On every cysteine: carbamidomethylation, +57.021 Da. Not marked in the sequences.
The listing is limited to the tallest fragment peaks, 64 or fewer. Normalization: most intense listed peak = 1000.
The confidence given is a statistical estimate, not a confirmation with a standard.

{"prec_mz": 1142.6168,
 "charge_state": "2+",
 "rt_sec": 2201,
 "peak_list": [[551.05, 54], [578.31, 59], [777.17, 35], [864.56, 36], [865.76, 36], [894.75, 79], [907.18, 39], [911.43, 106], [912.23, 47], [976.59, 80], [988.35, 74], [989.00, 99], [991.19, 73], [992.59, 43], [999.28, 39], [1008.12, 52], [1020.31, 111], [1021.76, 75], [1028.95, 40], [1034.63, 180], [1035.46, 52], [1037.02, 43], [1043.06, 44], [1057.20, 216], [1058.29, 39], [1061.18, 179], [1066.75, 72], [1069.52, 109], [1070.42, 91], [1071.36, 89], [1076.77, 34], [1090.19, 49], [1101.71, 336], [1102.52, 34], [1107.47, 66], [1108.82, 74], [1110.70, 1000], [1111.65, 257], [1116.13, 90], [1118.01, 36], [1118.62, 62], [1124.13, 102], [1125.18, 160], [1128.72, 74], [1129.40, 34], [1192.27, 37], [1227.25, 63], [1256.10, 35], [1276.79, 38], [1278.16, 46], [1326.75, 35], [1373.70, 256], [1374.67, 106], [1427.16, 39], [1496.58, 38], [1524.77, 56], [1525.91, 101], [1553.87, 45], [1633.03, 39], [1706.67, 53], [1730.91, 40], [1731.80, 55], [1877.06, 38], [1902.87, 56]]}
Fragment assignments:
1276.79 y11+
1373.70 y12+
1877.06 y17+
989.00 y18++
1057.20 y19++
911.43 b9+
1020.31 b19++
1069.52 b20++
1118.62 b11-H2O+
1524.77 a15+
912.23 b9+ isotope
1374.67 y12+ isotope
Ranking:
#1 NGHVGISFVPKETGEHLVHVK - good
Modified residues: none; Elemental formula: C103H162N30O29; Calculated mass: 2283.2124 Da; Error: +2.9 ppm; Matched intensity: 21%; Cleavages seen: 7 of 20; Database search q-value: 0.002

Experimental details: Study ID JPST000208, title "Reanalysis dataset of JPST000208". Organism of origin: Homo sapiens. Digestion was done with trypsin. Analysis was carried out on LTQ Orbitrap Velos. Expect fragment mass errors of up to 0.5 m/z.